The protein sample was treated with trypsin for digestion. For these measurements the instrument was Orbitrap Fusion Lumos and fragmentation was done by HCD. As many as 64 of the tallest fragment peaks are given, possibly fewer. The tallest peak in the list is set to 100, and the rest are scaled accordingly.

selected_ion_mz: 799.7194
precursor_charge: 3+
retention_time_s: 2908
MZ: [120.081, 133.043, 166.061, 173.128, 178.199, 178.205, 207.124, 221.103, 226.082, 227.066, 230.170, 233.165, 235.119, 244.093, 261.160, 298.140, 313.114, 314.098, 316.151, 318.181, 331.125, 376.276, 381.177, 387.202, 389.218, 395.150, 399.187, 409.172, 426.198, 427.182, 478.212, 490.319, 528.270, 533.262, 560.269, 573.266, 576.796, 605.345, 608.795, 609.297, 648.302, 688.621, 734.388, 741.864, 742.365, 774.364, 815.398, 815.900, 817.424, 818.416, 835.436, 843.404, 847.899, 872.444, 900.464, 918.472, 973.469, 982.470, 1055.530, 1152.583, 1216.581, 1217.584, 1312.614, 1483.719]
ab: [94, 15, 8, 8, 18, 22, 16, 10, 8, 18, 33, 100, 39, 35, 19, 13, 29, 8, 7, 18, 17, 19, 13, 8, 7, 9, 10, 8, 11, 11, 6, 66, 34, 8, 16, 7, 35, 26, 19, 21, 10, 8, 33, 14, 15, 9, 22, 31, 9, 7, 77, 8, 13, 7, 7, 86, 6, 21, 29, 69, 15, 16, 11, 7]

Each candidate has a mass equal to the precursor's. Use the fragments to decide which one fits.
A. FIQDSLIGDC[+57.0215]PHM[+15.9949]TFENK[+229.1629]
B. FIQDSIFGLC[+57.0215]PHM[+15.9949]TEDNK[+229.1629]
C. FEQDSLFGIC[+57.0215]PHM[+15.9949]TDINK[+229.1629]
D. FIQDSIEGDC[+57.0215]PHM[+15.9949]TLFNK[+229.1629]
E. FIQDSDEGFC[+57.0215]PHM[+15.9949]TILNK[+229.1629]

The answer is B, FIQDSIFGLC[+57.0215]PHM[+15.9949]TEDNK[+229.1629]. The b and y ion matches total 4 for A, 11 for B, 2 for C, 4 for D and 4 for E.

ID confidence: almost certain, 99%
Identified fragments: 233.165: a2, 120.081: imm(F), 918.472: y6-64, 835.436: y5, 1152.583: y8-64, 490.319: y2, 576.796: y8-64(2+), 528.270: y7-64(2+), 734.388: y4, 230.170: cleaved tag, 1055.530: y7-64, 313.114: internal QDS-18, 605.345: y3, 982.470: y6, 609.297: y8(2+) iso1, 608.795: y8(2+), 261.160: b2, 376.276: y1, 318.181: internal IFG, 331.125: internal QDS, 560.269: y7(2+), 1217.584: y8 iso1, 133.043: imm(C(cam)), 1216.581: y8, 298.140: internal DSI-18, 1312.614: y9-64, 817.424: y5-18, 395.150: internal C[+57.0215]PH, 573.266: b5-18, 818.416: y5-17, 389.218: b3, 316.151: internal DSI, 478.212: internal FGLC[+57.0215]